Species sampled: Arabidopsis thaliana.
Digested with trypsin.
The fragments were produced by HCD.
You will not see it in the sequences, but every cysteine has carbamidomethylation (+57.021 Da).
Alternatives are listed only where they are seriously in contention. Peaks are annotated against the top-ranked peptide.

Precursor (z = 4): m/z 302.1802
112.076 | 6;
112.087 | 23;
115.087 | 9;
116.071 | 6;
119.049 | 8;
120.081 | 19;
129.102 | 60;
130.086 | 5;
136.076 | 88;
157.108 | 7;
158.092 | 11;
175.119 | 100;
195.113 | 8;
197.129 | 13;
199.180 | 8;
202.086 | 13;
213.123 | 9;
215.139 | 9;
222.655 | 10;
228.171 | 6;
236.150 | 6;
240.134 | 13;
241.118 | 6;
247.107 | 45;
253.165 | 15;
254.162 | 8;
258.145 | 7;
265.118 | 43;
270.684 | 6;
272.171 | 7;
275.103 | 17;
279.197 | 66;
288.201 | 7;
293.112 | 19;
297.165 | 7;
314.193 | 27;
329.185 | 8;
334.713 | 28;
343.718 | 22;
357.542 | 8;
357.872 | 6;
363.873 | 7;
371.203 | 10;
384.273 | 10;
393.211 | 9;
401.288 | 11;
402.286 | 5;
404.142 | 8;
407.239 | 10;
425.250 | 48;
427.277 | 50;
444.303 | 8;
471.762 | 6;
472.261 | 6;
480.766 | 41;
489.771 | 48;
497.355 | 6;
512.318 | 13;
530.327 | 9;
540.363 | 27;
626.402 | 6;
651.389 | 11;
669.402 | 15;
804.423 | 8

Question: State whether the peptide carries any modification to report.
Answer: No reportable modification.

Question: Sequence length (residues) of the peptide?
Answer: 9 residues in total.

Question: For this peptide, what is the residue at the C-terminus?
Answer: Arginine (R).

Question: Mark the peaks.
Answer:
175.119: y1
444.303: y3
222.655: y3++
279.197: y4++
343.718: y5++
425.250: y6++
489.771: y7++
228.171: b2
157.108: y1-H2O
158.092: y1-NH3
314.193: y2-NH3
427.277: y3-NH3
540.363: y4-NH3
270.684: y4-NH3++
669.402: y5-NH3
334.713: y5-H2O++
480.766: y7-H2O++
240.134: int(KE-H2O)
258.145: int(KE)
265.118: int(EY-CO)
275.103: int(EY-H2O)
293.112: int(EY)
512.318: int(ELLR)
112.087: imm(R-NH3)
136.076: imm(Y)

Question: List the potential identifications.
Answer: VKEYELLRR
Estimated probability: 99%
Lower-ranked matches: none in contention

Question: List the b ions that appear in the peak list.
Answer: b2.

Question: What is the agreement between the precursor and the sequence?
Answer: The calculated m/z equals 302.1805; accordingly, the error equals -0.9 ppm.

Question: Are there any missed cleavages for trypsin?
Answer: It contains 2, located after K2 and R8.

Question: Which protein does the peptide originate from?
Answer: Large ribosomal subunit protein uL5z (RPL11A, P42795), residues 88 to 96 (shared; other genes: 5).